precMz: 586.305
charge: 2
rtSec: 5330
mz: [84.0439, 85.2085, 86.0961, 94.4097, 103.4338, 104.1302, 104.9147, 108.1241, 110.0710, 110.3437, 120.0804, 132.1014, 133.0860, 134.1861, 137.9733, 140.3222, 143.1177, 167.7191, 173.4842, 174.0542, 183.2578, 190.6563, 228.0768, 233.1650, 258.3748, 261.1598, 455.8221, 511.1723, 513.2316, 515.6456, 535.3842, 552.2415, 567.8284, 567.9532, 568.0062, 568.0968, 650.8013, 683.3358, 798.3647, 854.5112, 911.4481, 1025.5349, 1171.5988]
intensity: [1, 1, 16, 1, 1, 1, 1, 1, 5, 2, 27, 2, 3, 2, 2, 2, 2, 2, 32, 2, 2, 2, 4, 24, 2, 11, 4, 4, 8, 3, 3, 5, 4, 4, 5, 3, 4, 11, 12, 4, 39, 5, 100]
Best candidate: FLLDGLHEDL (confidence 99%)
PTMs: none; Formula: C54H82N12O17; Calculated mass: 1170.5921 Da; Matched intensity: 69%; Observed mass: 1170.595 Da
Fragment annotation: 132.1014 -> y(1) +L, 513.2316 -> y(4) +HED, 683.3358 -> y(6) +GL, 798.3647 -> y(7) +D, 911.4481 -> y(8) +L, 261.1598 -> b(2) +FL, 233.1650 -> a(2), 1171.5988 -> precursor, 84.0439 -> immonium E-H2O, 86.0961 -> immonium L/I, 110.0710 -> immonium H, 120.0804 -> immonium F

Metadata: Sample source (organism): Homo sapiens. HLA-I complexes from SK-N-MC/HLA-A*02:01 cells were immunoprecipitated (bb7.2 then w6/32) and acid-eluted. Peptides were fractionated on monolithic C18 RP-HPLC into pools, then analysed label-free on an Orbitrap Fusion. Sample conditions: run type: fraction series; strain: SK-N-MC expressing HLA-A*02:01; material: cells; health: Ewing sarcoma; treatment: untreated; extract: HLA class I peptides (bb7.2 immunoprecipitation); fraction: 3. Sample preparation did not include digestion with a protease. The instrument used was Orbitrap Fusion.